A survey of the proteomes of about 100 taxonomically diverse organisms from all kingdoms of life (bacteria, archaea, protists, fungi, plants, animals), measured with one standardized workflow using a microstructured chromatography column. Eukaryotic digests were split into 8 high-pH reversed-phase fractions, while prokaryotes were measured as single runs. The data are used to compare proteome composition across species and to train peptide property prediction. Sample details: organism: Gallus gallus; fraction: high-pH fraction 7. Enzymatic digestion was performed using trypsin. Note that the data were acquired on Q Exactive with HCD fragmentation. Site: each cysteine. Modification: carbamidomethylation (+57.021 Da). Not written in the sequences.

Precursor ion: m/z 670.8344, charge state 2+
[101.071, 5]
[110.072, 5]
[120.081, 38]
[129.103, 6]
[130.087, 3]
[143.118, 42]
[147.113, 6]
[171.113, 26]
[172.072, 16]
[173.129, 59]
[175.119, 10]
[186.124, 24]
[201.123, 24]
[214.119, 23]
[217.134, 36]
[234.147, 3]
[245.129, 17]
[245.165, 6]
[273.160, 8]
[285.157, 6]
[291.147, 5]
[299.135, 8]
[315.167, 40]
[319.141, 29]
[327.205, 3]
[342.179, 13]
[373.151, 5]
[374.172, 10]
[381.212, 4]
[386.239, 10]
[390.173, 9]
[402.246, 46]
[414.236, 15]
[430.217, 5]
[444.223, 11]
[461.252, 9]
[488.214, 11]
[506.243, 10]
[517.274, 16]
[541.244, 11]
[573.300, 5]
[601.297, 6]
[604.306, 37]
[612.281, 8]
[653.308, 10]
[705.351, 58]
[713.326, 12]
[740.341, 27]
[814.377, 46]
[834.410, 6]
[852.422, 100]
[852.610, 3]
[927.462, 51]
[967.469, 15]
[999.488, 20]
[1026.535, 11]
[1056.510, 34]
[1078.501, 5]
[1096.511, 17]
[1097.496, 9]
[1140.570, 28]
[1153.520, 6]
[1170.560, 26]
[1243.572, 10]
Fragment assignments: imm. F at 120.081 | a2 at 143.118 | b2 at 171.113 | int. NG at 172.072 | y1 at 175.119 | int. VN-28 at 186.124 | int. VN at 214.119 | b3 at 285.157 | int. NGF at 319.141 | b4 at 342.179 | y4 at 402.246 | y5 at 517.274 | y6 at 604.306 | y7 at 705.351 | y8-18 at 834.410 | y8 at 852.422 | y9 at 999.488 | y10 at 1056.510 | y11-17 at 1153.520 | y11 at 1170.560
Best match: AVNGFFTSN(deam)GAVR
Probability: 0.99
Explained intensity: 49%
Bonds covered: 9 of 12
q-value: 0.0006
Neutral mass: 1339.654 Da
Order taken from the database: A1-V2, G10-V12